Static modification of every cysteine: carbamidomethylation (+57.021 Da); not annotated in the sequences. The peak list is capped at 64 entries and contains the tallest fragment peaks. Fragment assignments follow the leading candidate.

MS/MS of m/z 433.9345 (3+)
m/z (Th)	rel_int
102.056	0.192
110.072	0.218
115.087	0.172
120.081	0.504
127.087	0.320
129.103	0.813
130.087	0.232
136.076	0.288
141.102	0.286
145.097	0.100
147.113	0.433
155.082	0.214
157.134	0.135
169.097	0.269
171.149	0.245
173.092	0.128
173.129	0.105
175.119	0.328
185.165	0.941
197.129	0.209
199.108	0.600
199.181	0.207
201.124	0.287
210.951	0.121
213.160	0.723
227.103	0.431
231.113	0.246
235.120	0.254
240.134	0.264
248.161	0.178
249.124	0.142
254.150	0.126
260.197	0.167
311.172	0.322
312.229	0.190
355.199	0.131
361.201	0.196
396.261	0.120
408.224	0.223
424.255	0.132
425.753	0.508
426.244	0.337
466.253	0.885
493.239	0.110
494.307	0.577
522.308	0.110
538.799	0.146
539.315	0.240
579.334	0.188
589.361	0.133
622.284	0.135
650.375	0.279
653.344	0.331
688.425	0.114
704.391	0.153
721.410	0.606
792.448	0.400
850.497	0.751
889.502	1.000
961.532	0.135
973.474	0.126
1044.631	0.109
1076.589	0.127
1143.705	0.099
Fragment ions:
m/z 175.12: y1 +R
m/z 466.25: y4 +PHG
m/z 579.33: y5 +L
m/z 650.38: y6 +A
m/z 721.41: y7 +A
m/z 792.45: y8 +A
m/z 889.50: y9 +P
m/z 213.16: b2 +VI
m/z 312.23: b3 +V
m/z 704.39: y7-NH3
m/z 185.17: a2
m/z 240.13: internal PAA
m/z 311.17: internal PAAA
m/z 424.26: internal PAAAL
m/z 110.07: imm(H)
First choice: VIVVPAAALPHGR (99%)
PTMs: none
Calculated mass: 1298.7823 Da
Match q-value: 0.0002

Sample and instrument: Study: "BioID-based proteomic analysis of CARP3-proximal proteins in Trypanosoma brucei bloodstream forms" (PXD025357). Biological source: Trypanosoma brucei. Sample conditions: material: cells; time: bloodstream form. Proteolysis was carried out with trypsin. The peptides were measured on Q Exactive. Multiply charged fragments may be listed at their singly charged m/z, since the data were charge-deconvoluted.